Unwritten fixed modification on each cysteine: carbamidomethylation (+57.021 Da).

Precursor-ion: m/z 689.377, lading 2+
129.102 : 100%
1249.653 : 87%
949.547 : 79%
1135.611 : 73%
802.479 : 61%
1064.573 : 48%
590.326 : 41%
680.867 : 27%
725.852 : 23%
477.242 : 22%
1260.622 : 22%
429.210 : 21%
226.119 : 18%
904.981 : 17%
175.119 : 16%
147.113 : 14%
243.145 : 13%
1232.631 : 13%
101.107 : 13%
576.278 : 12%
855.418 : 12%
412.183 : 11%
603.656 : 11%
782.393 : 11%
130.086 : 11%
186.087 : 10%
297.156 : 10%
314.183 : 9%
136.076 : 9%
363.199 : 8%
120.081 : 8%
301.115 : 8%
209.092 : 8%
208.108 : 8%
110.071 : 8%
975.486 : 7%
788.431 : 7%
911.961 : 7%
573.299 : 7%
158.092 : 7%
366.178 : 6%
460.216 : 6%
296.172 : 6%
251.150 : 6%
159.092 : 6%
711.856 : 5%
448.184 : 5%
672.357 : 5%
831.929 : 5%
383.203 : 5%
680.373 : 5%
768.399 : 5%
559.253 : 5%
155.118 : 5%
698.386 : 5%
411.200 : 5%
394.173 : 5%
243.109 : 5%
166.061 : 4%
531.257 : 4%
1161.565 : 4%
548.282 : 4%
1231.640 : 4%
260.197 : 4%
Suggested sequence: KNADFIVLNSTR (confident, 99%)
Calculated mass: 1376.7412 Da | Share of listed intensity explained: 66% | Bond coverage: 9 of 11 | From protein: Coenzyme A biosynthesis bifunctional protein CoaBC (coaBC, A0A424ZAJ4) | Neutral mass: 1376.739 Da | Residues whose order the peaks leave open: I6-V7, S10-T11
Fragment assignments:
- 101.107: a1
- 120.081: immonium F
- 158.092: y1-NH3
- 175.119: y1
- 186.087: int NA
- 226.119: b2-NH3
- 243.145: b2
- 296.172: b3-H2O
- 297.156: b3-NH3
- 301.115: int NAD
- 314.183: b3
- 363.199: y3
- 411.200: b4-H2O
- 412.183: b4-NH3
- 429.210: b4
- 448.184: int NADF
- 460.216: y4-NH3
- 477.242: y4
- 548.282: a5
- 559.253: b5-NH3
- 573.299: y5-NH3
- 576.278: b5
- 590.326: y5
- 680.373: parent-H2O^2+
- 680.867: parent-NH3^2+
- 788.431: b7
- 802.479: y7
- 949.547: y8
- 1064.573: y9
- 1135.611: y10
- 1231.640: y11-H2O
- 1232.631: y11-NH3
- 1249.653: y11

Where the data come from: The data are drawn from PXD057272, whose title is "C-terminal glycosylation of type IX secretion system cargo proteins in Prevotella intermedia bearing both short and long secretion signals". The sample comes from Prevotella intermedia ATCC 25611 = DSM 20706. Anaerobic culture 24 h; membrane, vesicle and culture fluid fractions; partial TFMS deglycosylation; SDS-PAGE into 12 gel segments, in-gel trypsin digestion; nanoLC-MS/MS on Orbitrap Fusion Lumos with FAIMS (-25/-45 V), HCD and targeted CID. Sample conditions: strain: ATCC 25611; medium: brain-heart infusion and tryptic soy broth with hemin, vitamin K and cysteine; time: 24 h growth. The digestion used trypsin. Spectrometer: Orbitrap Fusion Lumos.